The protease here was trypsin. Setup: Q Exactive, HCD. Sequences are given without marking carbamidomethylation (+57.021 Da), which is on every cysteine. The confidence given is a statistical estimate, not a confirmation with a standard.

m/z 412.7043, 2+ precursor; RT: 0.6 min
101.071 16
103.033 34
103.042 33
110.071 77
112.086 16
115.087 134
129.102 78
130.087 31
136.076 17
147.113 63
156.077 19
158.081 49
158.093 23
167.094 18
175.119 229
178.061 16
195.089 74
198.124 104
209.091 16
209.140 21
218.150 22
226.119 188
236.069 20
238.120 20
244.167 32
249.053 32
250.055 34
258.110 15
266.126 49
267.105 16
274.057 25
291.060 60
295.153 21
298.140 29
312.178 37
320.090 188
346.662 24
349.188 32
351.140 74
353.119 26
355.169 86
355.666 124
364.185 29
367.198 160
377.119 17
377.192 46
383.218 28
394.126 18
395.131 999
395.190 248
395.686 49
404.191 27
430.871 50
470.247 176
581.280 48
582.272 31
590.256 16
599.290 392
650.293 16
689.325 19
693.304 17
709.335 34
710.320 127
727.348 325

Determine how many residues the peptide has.
Length: 7 residues.

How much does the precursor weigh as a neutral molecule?
Result 823.394 Da; calc: (m/z − 1.00728) × 2.

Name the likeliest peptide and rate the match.
PQESAHR
Assignment confidence: 0.90

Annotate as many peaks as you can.
101.071 Q immonium; 110.071 H immonium; 112.086 R-NH3 immonium; 158.093 y(1)-NH3; 175.119 y(1); 198.124 a(2); 209.091 b(2)-NH3; 226.119 b(2); 258.110 internal QE; 295.153 y(2)-NH3; 312.178 y(2); 355.169 y(6)-H2O^2; 355.666 y(6)-NH3^2; 383.218 y(3); 404.191 precursor-NH3^2; 470.247 y(4); 581.280 y(5)-H2O; 599.290 y(5); 650.293 b(6); 709.335 y(6)-H2O; 710.320 y(6)-NH3; 727.348 y(6)

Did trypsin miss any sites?
It has none.

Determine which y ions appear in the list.
y1, y2, y3, y4, y5 and y6.